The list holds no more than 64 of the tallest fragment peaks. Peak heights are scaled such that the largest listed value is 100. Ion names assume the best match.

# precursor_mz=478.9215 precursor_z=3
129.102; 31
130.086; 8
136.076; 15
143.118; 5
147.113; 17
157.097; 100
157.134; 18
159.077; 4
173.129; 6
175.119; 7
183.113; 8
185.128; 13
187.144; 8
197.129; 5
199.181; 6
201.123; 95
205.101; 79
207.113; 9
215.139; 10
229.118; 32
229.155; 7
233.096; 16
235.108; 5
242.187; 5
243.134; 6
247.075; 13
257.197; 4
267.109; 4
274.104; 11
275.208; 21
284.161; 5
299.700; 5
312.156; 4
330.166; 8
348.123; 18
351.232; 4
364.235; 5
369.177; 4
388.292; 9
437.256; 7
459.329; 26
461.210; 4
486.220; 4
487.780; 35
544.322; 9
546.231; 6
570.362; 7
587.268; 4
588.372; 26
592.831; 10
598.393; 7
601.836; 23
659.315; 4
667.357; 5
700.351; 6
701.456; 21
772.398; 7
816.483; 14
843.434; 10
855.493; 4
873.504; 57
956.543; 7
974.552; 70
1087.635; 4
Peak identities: 201.123 internal DL-CO | 205.101 a(2) | 974.552 y(9) | 873.504 y(8) | 487.780 y(9)^2 | 229.118 internal DL | 129.102 y(1)-H2O | 459.329 y(4) | 588.372 y(5) | 601.836 y(11)^2 | 701.456 y(6) | 275.208 y(2) | 348.123 b(3) | 157.134 internal AL-CO | 147.113 y(1) | 233.096 b(2) | 816.483 y(7) | 185.128 internal AL | 247.075 internal MD | 274.104 internal TGD | 215.139 internal LT | 592.831 y(11)-H2O^2 | 388.292 y(3) | 544.322 y(10)^2 | 130.086 y(1)-NH3 | 187.144 internal LT-CO | 330.166 internal DLT | 956.543 y(9)-H2O | 570.362 y(5)-H2O | 437.256 y(8)^2 | 243.134 internal LE | 197.129 internal LT-H2O | 242.187 internal LK | 667.357 y(12)^2 | 257.197 y(2)-H2O | 159.077 internal TG | 312.156 internal DLT-H2O | 461.210 b(4) | 351.232 y(6)^2 | 1087.635 y(10) | 855.493 y(8)-H2O
Top candidate: TMDLTGDLEALKK
Probability: 99%
Calculated monoisotopic mass: 1433.7436 Da; Explained intensity: 76%; Cleavages seen: 12 of 12; Protein match: Rho GDP-dissociation inhibitor 2 (ARHGDIB, P52566); Protein positions: 84-96; Protein's organism: Homo sapiens; Neutral mass: 1433.743 Da; Order not shown by the fragments: none

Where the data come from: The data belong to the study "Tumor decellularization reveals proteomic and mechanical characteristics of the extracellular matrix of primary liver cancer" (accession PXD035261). The origin of the sample is Homo sapiens. The protein sample was treated with trypsin for digestion. How were the spectra acquired? On Orbitrap Fusion Lumos, using HCD.